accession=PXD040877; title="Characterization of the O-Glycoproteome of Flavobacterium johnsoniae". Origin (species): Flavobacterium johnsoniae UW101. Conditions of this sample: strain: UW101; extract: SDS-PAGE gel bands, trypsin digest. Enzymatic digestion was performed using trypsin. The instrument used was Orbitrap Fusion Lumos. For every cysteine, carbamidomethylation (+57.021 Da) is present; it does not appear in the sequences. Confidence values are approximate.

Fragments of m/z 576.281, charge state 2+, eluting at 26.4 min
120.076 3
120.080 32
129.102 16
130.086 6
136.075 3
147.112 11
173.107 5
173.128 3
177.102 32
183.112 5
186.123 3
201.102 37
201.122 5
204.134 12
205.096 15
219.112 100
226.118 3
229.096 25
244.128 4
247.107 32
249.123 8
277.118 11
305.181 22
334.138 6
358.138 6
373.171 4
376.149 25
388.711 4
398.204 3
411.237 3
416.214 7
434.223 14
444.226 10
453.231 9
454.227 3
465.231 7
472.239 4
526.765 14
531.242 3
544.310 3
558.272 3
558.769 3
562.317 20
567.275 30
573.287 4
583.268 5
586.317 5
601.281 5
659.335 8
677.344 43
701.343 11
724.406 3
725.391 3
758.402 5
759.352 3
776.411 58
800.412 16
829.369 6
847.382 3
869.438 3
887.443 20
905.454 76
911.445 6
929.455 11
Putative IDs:
#1 [Acetyl]-GFEVDKETGK: 0.85
#2 anything else: 0.15
Modified residues: acetylation on the N-terminus | Calculated mass: 1150.5506 Da | Matched intensity: 75% | Bond coverage: 9 of 9 | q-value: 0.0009 | Organism: Flavobacterium johnsoniae | Measured neutral mass: 1150.547 Da | Order not shown by the fragments: none
Marked peaks:
120.076 3 n/a
120.080 32 imm(F)
129.102 16 y1-H2O
130.086 6 y1-NH3
136.075 3 n/a
147.112 11 y1
173.107 5 n/a
173.128 3 n/a
177.102 32 n/a
183.112 5 n/a
186.123 3 y2-H2O
201.102 37 n/a
201.122 5 n/a
204.134 12 y2
205.096 15 n/a
219.112 100 a2
226.118 3 n/a
229.096 25 b2-H2O
244.128 4 internal-DK
247.107 32 b2
249.123 8 internal-FE-CO
277.118 11 internal-FE
305.181 22 y3
334.138 6 n/a
358.138 6 b3-H2O
373.171 4 internal-DKE
376.149 25 b3
388.711 4 y7(2+)
398.204 3 n/a
411.237 3 n/a
416.214 7 y4-H2O
434.223 14 y4
444.226 10 y8-H2O(2+)
453.231 9 y8(2+)
454.227 3 n/a
465.231 7 n/a
472.239 4 internal-EVDK
526.765 14 y9(2+)
531.242 3 n/a
544.310 3 y5-H2O
558.272 3 n/a
558.769 3 n/a
562.317 20 y5
567.275 30 prec-H2O(2+)
573.287 4 n/a
583.268 5 n/a
586.317 5 n/a
601.281 5 n/a
659.335 8 y6-H2O
677.344 43 y6
701.343 11 n/a
724.406 3 n/a
725.391 3 n/a
758.402 5 y7-H2O
759.352 3 n/a
776.411 58 y7
800.412 16 n/a
829.369 6 b7-H2O
847.382 3 b7
869.438 3 n/a
887.443 20 y8-H2O
905.454 76 y8
911.445 6 n/a
929.455 11 n/a